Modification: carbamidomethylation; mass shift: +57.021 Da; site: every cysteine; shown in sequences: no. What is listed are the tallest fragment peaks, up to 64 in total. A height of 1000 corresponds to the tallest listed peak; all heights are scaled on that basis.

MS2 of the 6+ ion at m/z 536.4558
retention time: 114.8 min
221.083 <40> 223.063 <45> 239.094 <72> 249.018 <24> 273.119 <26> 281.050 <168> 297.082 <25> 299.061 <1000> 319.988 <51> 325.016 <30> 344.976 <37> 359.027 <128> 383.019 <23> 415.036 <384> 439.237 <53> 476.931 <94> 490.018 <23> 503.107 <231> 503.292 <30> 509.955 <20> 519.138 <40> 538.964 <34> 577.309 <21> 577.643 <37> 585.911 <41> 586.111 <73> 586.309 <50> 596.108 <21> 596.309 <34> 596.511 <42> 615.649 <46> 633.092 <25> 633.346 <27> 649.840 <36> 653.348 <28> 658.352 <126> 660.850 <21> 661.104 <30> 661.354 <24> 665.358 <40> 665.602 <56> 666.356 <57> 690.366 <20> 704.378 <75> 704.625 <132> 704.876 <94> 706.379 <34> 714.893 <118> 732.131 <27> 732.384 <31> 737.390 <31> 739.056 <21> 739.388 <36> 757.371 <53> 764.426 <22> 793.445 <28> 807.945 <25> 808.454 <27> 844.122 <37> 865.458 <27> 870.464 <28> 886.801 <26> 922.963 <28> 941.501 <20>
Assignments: 658.352 [y(11) 2+] | 439.237 [y(11) 3+] | 714.893 [y(12) 2+ +L] | 476.931 [y(12) 3+] | 764.426 [y(13) 2+ +V] | 509.955 [y(13) 3+] | 807.945 [y(14) 2+ +S] | 538.964 [y(14) 3+] | 865.458 [y(15) 2+ +D] | 577.309 [y(15) 3+] | 922.963 [y(16) 2+ +D] | 615.649 [y(16) 3+] | 653.348 [y(17) 3+ +I] | 739.056 [y(19) 3+ +KE] | 886.801 [b(25) 3+] | 649.840 [y(11)-NH3 2+] | 706.379 [y(12)-NH3 2+] | 941.501 [b(18)-NH3 2+] | 577.643 [y(15) 3+ iso1] | 739.388 [y(19) 3+ iso1]
Ranked matches:
* ALSQGVESVKKEIDDSVLGQTGPYRRPQR	probable
Modified residues: none | Chemical formula: C137H229N43O46 | Monoisotopic mass: 3212.6902 Da | Precursor error: +0.3 ppm | Share of listed intensity explained: 20% | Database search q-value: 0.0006 | Source protein: Mitochondrial import inner membrane translocase subunit TIM44 (TIMM44, O43615) | Protein positions: 178-206 | Neutral mass: 3212.691 Da | Residues whose order the peaks leave open: A1-K10, K11-E12, G19-R25, R26-R29

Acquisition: Species listed for the study: Homo sapiens and Mus musculus. The sample was digested using trypsin. Data acquired on Q Exactive.